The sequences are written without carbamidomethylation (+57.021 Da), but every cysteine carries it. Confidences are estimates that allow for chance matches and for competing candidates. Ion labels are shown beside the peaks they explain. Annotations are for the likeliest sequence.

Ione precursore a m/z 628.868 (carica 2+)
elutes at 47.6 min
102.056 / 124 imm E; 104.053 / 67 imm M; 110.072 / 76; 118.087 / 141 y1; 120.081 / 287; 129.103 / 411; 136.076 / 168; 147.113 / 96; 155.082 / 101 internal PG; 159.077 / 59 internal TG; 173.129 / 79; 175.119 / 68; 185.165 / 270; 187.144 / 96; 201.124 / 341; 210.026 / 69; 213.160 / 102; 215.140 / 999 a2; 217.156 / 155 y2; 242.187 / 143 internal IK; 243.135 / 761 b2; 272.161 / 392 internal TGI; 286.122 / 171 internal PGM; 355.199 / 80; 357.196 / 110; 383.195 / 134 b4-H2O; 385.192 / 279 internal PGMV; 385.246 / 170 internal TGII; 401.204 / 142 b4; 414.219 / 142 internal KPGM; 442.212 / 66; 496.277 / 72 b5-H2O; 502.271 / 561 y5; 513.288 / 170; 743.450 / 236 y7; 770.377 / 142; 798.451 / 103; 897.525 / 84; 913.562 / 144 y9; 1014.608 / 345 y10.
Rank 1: IETGIIKPGMVV - 0.99
Modifications: none
Calculated monoisotopic mass: 1255.7210 Da
Matched intensity: 65%
Bonds covered: 7 of 11
Order not shown by the fragments: I1-E2, I6-K7, P8-M10

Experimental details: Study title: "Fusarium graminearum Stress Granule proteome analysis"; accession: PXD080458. Sample origin: Fusarium graminearum. The sample: extract: stress granule-enriched fraction. Peptides were produced with trypsin as the protease. The instrument used was Q Exactive.